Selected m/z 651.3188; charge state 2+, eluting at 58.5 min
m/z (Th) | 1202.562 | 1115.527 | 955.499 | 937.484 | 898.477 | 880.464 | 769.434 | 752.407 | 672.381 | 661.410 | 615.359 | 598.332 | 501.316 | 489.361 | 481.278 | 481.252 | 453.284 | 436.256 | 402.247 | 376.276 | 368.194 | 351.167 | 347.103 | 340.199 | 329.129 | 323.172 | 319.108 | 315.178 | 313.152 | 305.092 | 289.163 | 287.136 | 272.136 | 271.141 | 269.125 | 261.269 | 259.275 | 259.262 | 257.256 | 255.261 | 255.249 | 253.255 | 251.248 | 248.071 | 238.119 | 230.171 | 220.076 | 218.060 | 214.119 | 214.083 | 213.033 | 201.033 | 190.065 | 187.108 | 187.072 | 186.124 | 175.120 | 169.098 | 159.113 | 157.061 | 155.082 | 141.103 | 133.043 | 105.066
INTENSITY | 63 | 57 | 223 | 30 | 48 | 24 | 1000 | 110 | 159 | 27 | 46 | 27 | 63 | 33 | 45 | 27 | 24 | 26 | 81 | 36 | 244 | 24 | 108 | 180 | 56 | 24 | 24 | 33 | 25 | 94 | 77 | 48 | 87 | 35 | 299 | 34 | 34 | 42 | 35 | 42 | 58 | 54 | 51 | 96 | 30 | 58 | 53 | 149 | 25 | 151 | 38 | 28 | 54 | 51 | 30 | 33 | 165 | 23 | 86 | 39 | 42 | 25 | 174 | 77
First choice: VSC(cam)GEPGNVINR
How sure: near certain, 99%
PTMs: carbamidomethylation on C3 | Calculated monoisotopic mass: 1300.6194 Da | Precursor mass error: +2.8 ppm | Intensity explained: 75% | Organism: Mytilus galloprovincialis | Observed mass: 1300.623 Da
Marked peaks:
m/z 175.120: y1
m/z 289.163: y2
m/z 402.247: y3
m/z 501.316: y4
m/z 615.359: y5
m/z 672.381: y6
m/z 769.434: y7
m/z 898.477: y8
m/z 955.499: y9
m/z 1115.527: y10
m/z 1202.562: y11
m/z 187.108: b2
m/z 272.136: y2-NH3
m/z 598.332: y5-NH3
m/z 752.407: y7-NH3
m/z 880.464: y8-H2O
m/z 937.484: y9-H2O
m/z 169.098: b2-H2O
m/z 329.129: b3-H2O
m/z 159.113: a2
m/z 155.082: int. PG
m/z 186.124: int. NV-CO
m/z 187.072: int. GE
m/z 190.065: int. C(cam)G-CO
m/z 214.119: int. NV
m/z 218.060: int. C(cam)G
m/z 220.076: int. SC(cam)-CO
m/z 248.071: int. SC(cam)
m/z 269.125: int. PGN
m/z 271.141: int. GNV
m/z 305.092: int. SC(cam)G
m/z 347.103: int. C(cam)GE
m/z 368.194: int. PGNV
m/z 481.278: int. PGNVI
m/z 133.043: immonium C(cam)

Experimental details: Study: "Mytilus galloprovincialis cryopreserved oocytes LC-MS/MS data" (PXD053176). Species sampled: Mytilus galloprovincialis. Experimental condition: material: oocytes; multiplexed conditions: seawater control, DMSO 1.5 M, ethylene glycol 1.5 M, each cryoprotectant with flash freezing or monitored slow freezing; fraction: 1. The enzyme used for digestion was trypsin. The experiment used LTQ Orbitrap Elite as its mass spectrometer.